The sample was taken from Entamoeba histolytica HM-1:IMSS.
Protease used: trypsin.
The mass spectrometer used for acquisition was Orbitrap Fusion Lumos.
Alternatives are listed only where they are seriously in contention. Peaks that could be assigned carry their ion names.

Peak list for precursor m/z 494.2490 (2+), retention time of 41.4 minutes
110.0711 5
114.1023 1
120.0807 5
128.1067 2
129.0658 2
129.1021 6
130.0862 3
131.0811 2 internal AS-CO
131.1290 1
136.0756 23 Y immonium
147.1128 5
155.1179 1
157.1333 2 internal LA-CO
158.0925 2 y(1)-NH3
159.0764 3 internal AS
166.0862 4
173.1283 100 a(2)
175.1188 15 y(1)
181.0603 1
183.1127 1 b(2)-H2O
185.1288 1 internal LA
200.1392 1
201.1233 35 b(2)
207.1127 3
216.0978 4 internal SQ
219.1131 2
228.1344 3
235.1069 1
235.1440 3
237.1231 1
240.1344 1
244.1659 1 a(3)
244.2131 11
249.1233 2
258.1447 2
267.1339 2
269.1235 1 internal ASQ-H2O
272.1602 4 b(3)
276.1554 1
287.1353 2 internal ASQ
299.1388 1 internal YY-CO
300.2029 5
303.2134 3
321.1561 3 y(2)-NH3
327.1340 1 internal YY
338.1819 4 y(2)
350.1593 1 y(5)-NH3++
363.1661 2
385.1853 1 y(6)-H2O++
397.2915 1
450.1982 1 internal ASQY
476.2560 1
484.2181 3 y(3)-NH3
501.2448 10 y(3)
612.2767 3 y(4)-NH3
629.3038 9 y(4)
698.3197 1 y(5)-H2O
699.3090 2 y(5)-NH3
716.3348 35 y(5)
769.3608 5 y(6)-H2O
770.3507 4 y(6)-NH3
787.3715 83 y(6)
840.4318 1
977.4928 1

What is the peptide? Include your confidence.
SLASQYYR
P(correct): 99%